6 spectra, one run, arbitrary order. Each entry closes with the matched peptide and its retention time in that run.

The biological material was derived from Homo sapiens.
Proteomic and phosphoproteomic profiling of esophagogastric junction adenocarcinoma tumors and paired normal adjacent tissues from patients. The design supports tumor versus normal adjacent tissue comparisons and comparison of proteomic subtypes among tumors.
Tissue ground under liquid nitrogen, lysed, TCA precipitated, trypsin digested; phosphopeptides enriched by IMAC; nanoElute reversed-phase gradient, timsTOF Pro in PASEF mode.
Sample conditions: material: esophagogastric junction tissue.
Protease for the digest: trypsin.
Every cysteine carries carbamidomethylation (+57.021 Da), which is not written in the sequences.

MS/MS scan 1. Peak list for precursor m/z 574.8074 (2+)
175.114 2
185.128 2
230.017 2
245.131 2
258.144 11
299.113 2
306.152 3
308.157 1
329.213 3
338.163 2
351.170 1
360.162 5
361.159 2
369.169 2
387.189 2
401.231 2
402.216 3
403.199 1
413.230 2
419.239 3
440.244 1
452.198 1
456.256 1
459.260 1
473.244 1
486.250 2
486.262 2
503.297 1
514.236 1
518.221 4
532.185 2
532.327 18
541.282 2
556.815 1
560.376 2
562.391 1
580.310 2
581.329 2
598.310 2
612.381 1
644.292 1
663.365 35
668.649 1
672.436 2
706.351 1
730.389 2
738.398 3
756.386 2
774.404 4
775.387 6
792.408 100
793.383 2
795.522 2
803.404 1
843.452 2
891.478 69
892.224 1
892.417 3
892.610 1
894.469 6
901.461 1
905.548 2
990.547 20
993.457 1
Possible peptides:
  SAVVEMLIMR: secure
Labelled peaks:
175.114 2 ?
185.128 2 ?
230.017 2 ?
245.131 2 ML internal
258.144 11 b3
299.113 2 ?
306.152 3 ?
308.157 1 ?
329.213 3 ?
338.163 2 ?
351.170 1 ?
360.162 5 ?
361.159 2 ?
369.169 2 ?
387.189 2 ?
401.231 2 y3-H2O
402.216 3 y3-NH3
403.199 1 ?
413.230 2 ?
419.239 3 y3
440.244 1 ?
452.198 1 ?
456.256 1 ?
459.260 1 ?
473.244 1 VEML internal
486.250 2 b5
486.262 2 ?
503.297 1 ?
514.236 1 ?
518.221 4 ?
532.185 2 ?
532.327 18 y4
541.282 2 ?
556.815 1 ?
560.376 2 ?
562.391 1 ?
580.310 2 ?
581.329 2 ?
598.310 2 ?
612.381 1 ?
644.292 1 ?
663.365 35 y5
668.649 1 ?
672.436 2 ?
706.351 1 ?
730.389 2 b7
738.398 3 ?
756.386 2 ?
774.404 4 y6-H2O
775.387 6 y6-NH3
792.408 100 y6
793.383 2 ?
795.522 2 ?
803.404 1 ?
843.452 2 b8
891.478 69 y7
892.224 1 ?
892.417 3 ?
892.610 1 ?
894.469 6 ?
901.461 1 ?
905.548 2 ?
990.547 20 y8
993.457 1 ?
Elution time: 65.4 minutes

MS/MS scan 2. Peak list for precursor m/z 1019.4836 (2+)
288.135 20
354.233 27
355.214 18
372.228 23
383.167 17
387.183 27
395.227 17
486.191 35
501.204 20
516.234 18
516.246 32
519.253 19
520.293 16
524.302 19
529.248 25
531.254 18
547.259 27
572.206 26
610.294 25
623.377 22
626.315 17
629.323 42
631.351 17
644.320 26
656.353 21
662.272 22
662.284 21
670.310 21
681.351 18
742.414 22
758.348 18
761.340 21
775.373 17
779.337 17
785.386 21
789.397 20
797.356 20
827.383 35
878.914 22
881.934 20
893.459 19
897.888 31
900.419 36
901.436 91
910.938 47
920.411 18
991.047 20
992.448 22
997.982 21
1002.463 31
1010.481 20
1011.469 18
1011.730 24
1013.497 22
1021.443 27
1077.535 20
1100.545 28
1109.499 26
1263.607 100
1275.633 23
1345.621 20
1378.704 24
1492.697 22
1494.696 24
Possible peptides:
  SMGGTLDLYSIDEHFQPK: secure
Labelled peaks:
288.135 20 ?
354.233 27 ?
355.214 18 ?
372.228 23 y3
383.167 17 ?
387.183 27 ?
395.227 17 ?
486.191 35 ?
501.204 20 ?
516.234 18 ?
516.246 32 ?
519.253 19 ?
520.293 16 ?
524.302 19 ?
529.248 25 b6-H2O
531.254 18 ?
547.259 27 b6
572.206 26 ?
610.294 25 ?
623.377 22 ?
626.315 17 ?
629.323 42 ?
631.351 17 ?
644.320 26 ?
656.353 21 y5
662.272 22 ?
662.284 21 b7
670.310 21 ?
681.351 18 ?
742.414 22 ?
758.348 18 ?
761.340 21 ?
775.373 17 b8
779.337 17 ?
785.386 21 y6
789.397 20 ?
797.356 20 ?
827.383 35 ?
878.914 22 ?
881.934 20 y15 2+
893.459 19 ?
897.888 31 b16 2+
900.419 36 y7
901.436 91 y16-H2O 2+
910.938 47 ?
920.411 18 b9-H2O
991.047 20 ?
992.448 22 ?
997.982 21 ?
1002.463 31 ?
1010.481 20 prec-H2O 2+
1011.469 18 ?
1011.730 24 ?
1013.497 22 y8
1021.443 27 ?
1077.535 20 ?
1100.545 28 y9
1109.499 26 ?
1263.607 100 y10
1275.633 23 ?
1345.621 20 ?
1378.704 24 ?
1492.697 22 ?
1494.696 24 ?
Elution time: 62.3 minutes

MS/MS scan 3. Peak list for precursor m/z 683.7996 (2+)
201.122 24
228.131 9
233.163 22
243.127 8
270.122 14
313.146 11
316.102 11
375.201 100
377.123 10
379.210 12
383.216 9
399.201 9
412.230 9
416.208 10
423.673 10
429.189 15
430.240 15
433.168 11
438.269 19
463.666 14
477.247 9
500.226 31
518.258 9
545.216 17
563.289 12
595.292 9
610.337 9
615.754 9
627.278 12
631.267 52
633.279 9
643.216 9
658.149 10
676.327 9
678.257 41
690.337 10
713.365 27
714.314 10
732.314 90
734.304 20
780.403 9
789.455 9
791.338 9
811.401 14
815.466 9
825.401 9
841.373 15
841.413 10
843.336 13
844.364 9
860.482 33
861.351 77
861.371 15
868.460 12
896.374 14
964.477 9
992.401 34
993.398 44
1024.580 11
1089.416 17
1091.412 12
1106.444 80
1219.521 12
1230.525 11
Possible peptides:
  FLNMETMALCH: secure
Labelled peaks:
201.122 24 ?
228.131 9 LN internal
233.163 22 a2
243.127 8 ?
270.122 14 ?
313.146 11 ?
316.102 11 y2
375.201 100 b3
377.123 10 ?
379.210 12 ?
383.216 9 ?
399.201 9 ?
412.230 9 ?
416.208 10 ?
423.673 10 ?
429.189 15 y3
430.240 15 ?
433.168 11 ?
438.269 19 ?
463.666 14 ?
477.247 9 ?
500.226 31 y4
518.258 9 ?
545.216 17 ?
563.289 12 ?
595.292 9 ?
610.337 9 ?
615.754 9 ?
627.278 12 ?
631.267 52 y5
633.279 9 ?
643.216 9 ?
658.149 10 ?
676.327 9 ?
678.257 41 ?
690.337 10 ?
713.365 27 ?
714.314 10 ?
732.314 90 y6
734.304 20 ?
780.403 9 ?
789.455 9 ?
791.338 9 ?
811.401 14 ?
815.466 9 ?
825.401 9 ?
841.373 15 ?
841.413 10 ?
843.336 13 ?
844.364 9 ?
860.482 33 ?
861.351 77 y7
861.371 15 ?
868.460 12 ?
896.374 14 ?
964.477 9 ?
992.401 34 y8
993.398 44 ?
1024.580 11 ?
1089.416 17 y9-NH3
1091.412 12 ?
1106.444 80 y9
1219.521 12 y10
1230.525 11 ?
Elution time: 60.9 minutes

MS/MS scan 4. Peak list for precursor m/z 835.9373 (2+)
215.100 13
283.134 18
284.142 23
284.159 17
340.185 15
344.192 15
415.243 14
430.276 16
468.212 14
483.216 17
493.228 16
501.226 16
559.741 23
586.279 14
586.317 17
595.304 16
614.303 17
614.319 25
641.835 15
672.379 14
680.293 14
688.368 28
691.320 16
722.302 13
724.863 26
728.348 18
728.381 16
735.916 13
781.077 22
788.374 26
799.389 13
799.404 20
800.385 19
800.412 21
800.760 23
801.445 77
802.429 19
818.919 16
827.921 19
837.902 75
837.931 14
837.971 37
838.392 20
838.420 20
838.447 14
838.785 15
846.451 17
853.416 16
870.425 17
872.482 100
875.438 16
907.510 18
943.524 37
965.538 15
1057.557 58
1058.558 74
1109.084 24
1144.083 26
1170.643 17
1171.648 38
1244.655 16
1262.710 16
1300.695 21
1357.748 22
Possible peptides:
  AAASAELNAALEELAAR: secure
Labelled peaks:
215.100 13 ?
283.134 18 ?
284.142 23 ?
284.159 17 ?
340.185 15 ?
344.192 15 ?
415.243 14 ?
430.276 16 y4
468.212 14 ?
483.216 17 b6-H2O
493.228 16 ?
501.226 16 b6
559.741 23 ?
586.279 14 ?
586.317 17 a7
595.304 16 ?
614.303 17 ?
614.319 25 b7
641.835 15 y12-NH3 2+
672.379 14 ?
680.293 14 ?
688.368 28 y6
691.320 16 ?
722.302 13 ?
724.863 26 ?
728.348 18 b8
728.381 16 ?
735.916 13 ?
781.077 22 ?
788.374 26 ?
799.389 13 b9
799.404 20 ?
800.385 19 ?
800.412 21 y16 2+
800.760 23 ?
801.445 77 y7
802.429 19 ?
818.919 16 ?
827.921 19 ?
837.902 75 ?
837.931 14 ?
837.971 37 ?
838.392 20 ?
838.420 20 ?
838.447 14 ?
838.785 15 ?
846.451 17 ?
853.416 16 b10-NH3
870.425 17 b10
872.482 100 y8
875.438 16 ?
907.510 18 ?
943.524 37 y9
965.538 15 ?
1057.557 58 y10
1058.558 74 y10 isotope
1109.084 24 ?
1144.083 26 ?
1170.643 17 y11
1171.648 38 ?
1244.655 16 ?
1262.710 16 ?
1300.695 21 ?
1357.748 22 ?
Elution time: 73.5 minutes

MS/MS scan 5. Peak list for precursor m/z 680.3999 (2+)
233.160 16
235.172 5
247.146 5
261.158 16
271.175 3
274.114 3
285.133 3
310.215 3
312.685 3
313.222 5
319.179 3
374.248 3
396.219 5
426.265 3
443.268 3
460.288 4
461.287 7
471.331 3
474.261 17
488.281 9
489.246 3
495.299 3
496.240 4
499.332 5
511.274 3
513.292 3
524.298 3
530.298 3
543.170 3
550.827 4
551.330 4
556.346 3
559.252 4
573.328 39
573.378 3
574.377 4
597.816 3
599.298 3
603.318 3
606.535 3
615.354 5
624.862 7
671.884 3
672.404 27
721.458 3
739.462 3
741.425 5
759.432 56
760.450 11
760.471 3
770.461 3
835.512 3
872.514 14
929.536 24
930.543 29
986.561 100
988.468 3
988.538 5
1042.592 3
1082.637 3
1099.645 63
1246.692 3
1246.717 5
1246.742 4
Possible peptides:
  IFLGGLSVVLADR: secure
Labelled peaks:
233.160 16 a2
235.172 5 ?
247.146 5 ?
261.158 16 b2
271.175 3 ?
274.114 3 ?
285.133 3 ?
310.215 3 ?
312.685 3 ?
313.222 5 ?
319.179 3 ?
374.248 3 b3
396.219 5 ?
426.265 3 ?
443.268 3 ?
460.288 4 a5
461.287 7 ?
471.331 3 ?
474.261 17 y4
488.281 9 b5
489.246 3 ?
495.299 3 ?
496.240 4 ?
499.332 5 ?
511.274 3 ?
513.292 3 ?
524.298 3 ?
530.298 3 ?
543.170 3 ?
550.827 4 ?
551.330 4 ?
556.346 3 ?
559.252 4 ?
573.328 39 y5
573.378 3 ?
574.377 4 ?
597.816 3 ?
599.298 3 ?
603.318 3 ?
606.535 3 ?
615.354 5 y12-NH3 2+
624.862 7 ?
671.884 3 prec-NH3 2+
672.404 27 y6
721.458 3 ?
739.462 3 ?
741.425 5 y7-H2O
759.432 56 y7
760.450 11 ?
760.471 3 ?
770.461 3 ?
835.512 3 ?
872.514 14 y8
929.536 24 y9
930.543 29 ?
986.561 100 y10
988.468 3 ?
988.538 5 ?
1042.592 3 ?
1082.637 3 y11-NH3
1099.645 63 y11
1246.692 3 ?
1246.717 5 y12
1246.742 4 ?
Elution time: 80.1 minutes

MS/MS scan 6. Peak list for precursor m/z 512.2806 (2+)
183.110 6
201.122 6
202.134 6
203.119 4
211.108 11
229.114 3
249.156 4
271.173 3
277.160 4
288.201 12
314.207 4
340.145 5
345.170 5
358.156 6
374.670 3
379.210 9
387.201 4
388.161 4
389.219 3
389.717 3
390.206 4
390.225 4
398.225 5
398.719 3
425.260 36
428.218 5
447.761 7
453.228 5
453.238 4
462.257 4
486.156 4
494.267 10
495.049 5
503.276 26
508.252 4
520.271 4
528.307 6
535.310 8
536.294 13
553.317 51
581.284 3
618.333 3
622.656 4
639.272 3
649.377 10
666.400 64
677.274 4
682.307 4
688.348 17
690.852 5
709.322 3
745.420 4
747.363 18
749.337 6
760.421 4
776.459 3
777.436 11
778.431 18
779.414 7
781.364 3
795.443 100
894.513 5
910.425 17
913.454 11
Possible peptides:
  EVELQHIR: secure
Labelled peaks:
183.110 6 ?
201.122 6 a2
202.134 6 ?
203.119 4 ?
211.108 11 b2-H2O
229.114 3 b2
249.156 4 ?
271.173 3 y2-NH3
277.160 4 y4 2+
288.201 12 y2
314.207 4 ?
340.145 5 b3-H2O
345.170 5 ?
358.156 6 b3
374.670 3 ?
379.210 9 ?
387.201 4 ?
388.161 4 ?
389.219 3 y6-H2O 2+
389.717 3 y6-NH3 2+
390.206 4 ?
390.225 4 ?
398.225 5 y6 2+
398.719 3 ?
425.260 36 y3
428.218 5 ?
447.761 7 y7 2+
453.228 5 ?
453.238 4 b4-H2O
462.257 4 ?
486.156 4 ?
494.267 10 ?
495.049 5 ?
503.276 26 prec-H2O 2+
508.252 4 ?
520.271 4 ?
528.307 6 ?
535.310 8 y4-H2O
536.294 13 y4-NH3
553.317 51 y4
581.284 3 b5-H2O
618.333 3 ?
622.656 4 ?
639.272 3 ?
649.377 10 y5-NH3
666.400 64 y5
677.274 4 ?
682.307 4 ?
688.348 17 ?
690.852 5 ?
709.322 3 ?
745.420 4 ?
747.363 18 ?
749.337 6 ?
760.421 4 ?
776.459 3 ?
777.436 11 y6-H2O
778.431 18 ?
779.414 7 ?
781.364 3 ?
795.443 100 y6
894.513 5 y7
910.425 17 ?
913.454 11 ?
Elution time: 17.2 minutes